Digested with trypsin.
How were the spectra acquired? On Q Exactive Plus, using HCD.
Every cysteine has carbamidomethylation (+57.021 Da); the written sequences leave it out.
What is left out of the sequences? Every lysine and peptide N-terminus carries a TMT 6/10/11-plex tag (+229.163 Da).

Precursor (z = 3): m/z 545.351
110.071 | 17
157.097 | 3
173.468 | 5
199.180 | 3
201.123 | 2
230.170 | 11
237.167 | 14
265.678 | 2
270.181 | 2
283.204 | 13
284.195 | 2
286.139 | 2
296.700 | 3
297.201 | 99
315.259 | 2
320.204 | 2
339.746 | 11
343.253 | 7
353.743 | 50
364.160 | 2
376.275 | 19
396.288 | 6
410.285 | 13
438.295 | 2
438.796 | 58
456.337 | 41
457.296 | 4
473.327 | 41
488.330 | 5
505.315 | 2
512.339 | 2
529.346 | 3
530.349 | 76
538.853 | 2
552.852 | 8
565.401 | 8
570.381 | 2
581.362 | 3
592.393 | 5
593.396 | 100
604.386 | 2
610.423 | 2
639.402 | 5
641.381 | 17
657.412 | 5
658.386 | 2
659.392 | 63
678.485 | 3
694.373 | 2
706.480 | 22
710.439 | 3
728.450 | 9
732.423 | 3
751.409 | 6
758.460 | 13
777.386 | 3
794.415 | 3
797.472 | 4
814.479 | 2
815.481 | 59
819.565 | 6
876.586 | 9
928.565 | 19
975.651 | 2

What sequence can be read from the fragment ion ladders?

The neutral mass is 1633.031 Da for the 3+ precursor at m/z 545.351.

With water plus a proton (19.018) as the starting point, the y ladder from the C-terminus reads:
y1 376.275: +357.257 = K(+229.16)
y2 473.327: +97.052 = P
y3 530.349: +57.022 = G
y4 659.392: +129.043 = E
y5 758.460: +99.068 = V
y6 815.481: +57.021 = G
y7 928.565: +113.084 = L/I
Between the last y ion and the whole peptide (MH+): 705.47 = an unread stretch

From a start of one proton (1.007), the b ions read from the N-terminal end:
b1 343.253: +342.246 = L/I with the terminal +229.16
b2 456.337: +113.084 = L/I
b3 593.396: +137.059 = H
b4 706.480: +113.084 = L/I
b5 819.565: +113.085 = L/I
b6 876.586: +57.021 = G
b7 975.651: +99.065 = V

Matched peptide: ILHLLGVEGPK. Calculated mass: 1633.033 Da. Note that the steps do not separate L from I.

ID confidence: almost certain
Ions assigned: y1 +K = 376.275; y2 +P = 473.327; y2 2+ = 237.167; y3 +G = 530.349; y3 2+ = 265.678; y4 +E = 659.392; y5 +V = 758.460; y6 +G = 815.481; y7 +L = 928.565; b1 +I = 343.253; b2 +L = 456.337; b3 +H = 593.396; b3 2+ = 297.201; b4 +L = 706.480; b4 2+ = 353.743; b5 +L = 819.565; b5 2+ = 410.285; b6 +G = 876.586; b6 2+ = 438.796; b7 +V = 975.651; b7 2+ = 488.330; b8 2+ +E = 552.852; b9 2+ +G = 581.362; y3-H2O = 512.339; y4-H2O = 641.381; y6-H2O = 797.472; a1 = 315.259; a3 = 565.401; a4 = 678.485; int. GV = 157.097; int. LGV = 270.181; int. LLG = 284.195; int. GVE = 286.139; H immonium = 110.071; cleaved tag = 230.170